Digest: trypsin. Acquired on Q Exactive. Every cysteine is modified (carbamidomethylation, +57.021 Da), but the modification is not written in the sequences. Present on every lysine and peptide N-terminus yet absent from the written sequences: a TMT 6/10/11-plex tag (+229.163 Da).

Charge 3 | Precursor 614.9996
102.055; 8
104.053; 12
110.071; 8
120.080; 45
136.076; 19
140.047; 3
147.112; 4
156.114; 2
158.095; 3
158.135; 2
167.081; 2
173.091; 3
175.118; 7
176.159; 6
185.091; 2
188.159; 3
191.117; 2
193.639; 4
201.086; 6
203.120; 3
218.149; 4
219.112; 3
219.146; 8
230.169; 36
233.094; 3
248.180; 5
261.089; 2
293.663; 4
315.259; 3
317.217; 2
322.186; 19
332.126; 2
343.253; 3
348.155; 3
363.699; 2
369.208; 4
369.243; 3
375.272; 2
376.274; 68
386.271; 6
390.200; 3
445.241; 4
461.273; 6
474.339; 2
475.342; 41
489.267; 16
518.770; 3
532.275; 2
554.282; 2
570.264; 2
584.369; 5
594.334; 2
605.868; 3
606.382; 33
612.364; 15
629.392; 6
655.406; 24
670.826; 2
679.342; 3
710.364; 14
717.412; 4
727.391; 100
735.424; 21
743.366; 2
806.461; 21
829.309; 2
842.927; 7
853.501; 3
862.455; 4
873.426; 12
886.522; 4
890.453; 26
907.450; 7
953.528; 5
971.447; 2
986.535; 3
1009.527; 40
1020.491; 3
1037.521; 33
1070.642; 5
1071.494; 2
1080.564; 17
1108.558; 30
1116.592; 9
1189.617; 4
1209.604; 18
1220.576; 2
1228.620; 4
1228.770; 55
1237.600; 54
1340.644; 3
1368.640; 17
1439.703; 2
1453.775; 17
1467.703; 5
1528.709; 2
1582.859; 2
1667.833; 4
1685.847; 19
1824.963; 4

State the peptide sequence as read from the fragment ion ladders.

The precursor, m/z 614.9996 with charge state 3+, has neutral mass 1841.977 Da.

Stepping through the y ions from the C-terminus, beginning from water plus a proton (19.018):
y1 376.274: +357.256 = K(+229.16)
y2 475.342: +99.068 = V
y3 606.382: +131.040 = M
y4 735.424: +129.042 = E
y5 806.461: +71.037 = A
y6 953.528: +147.067 = F
y7 1116.592: +163.064 = Y
Difference between MH+ and the last y ion: 726.39 = an unread stretch

Starting from a proton (1.007), the b series reads from the N-terminus:
b1 386.271: +385.264 = R with the terminal +229.16
b3 612.364: +226.093 = possibly E + P
b4 727.391: +115.027 = D
b5 890.453: +163.062 = Y
b6 1037.521: +147.068 = F
b7 1108.558: +71.037 = A
b8 1237.600: +129.042 = E
b9 1368.640: +131.040 = M
b10 1467.703: +99.063 = V
Going from the last b ion to the whole peptide (MH+ minus water): 357.27 = K(+229.16)

Reading, N- to C-terminus: R(226.093 Da)DYFAEMVK (unresolved stretches are given as masses).

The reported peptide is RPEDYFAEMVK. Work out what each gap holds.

Gap 226.093 -> PE (226.095)
The whole peptide comes to 1841.975 Da, against 1841.977 measured.

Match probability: 0.99
Assigned peaks:
  102.055 imm E
  104.053 imm M
  120.080 imm F
  136.076 imm Y
  173.091 internal AE-CO
  191.117 internal FA-CO
  193.639 b(1)^2
  201.086 internal AE
  219.112 internal FA
  230.169 intact tag
  233.094 internal EM-CO
  261.089 internal EM
  332.126 internal AEM
  348.155 internal FAE
  376.274 y(1)
  386.271 b(1)
  475.342 y(2)
  584.369 a(3)
  606.382 y(3)
  612.364 b(3)
  710.364 b(4)-NH3
  717.412 y(4)-H2O
  727.391 b(4)
  735.424 y(4)
  806.461 y(5)
  862.455 a(5)
  873.426 b(5)-NH3
  890.453 b(5)
  953.528 y(6)
  1009.527 a(6)
  1020.491 b(6)-NH3
  1037.521 b(6)
  1080.564 a(7)
  1108.558 b(7)
  1116.592 y(7)
  1209.604 a(8)
  1220.576 b(8)-NH3
  1237.600 b(8)
  1340.644 a(9)
  1368.640 b(9)
  1439.703 y(10)-H2O
  1467.703 b(10)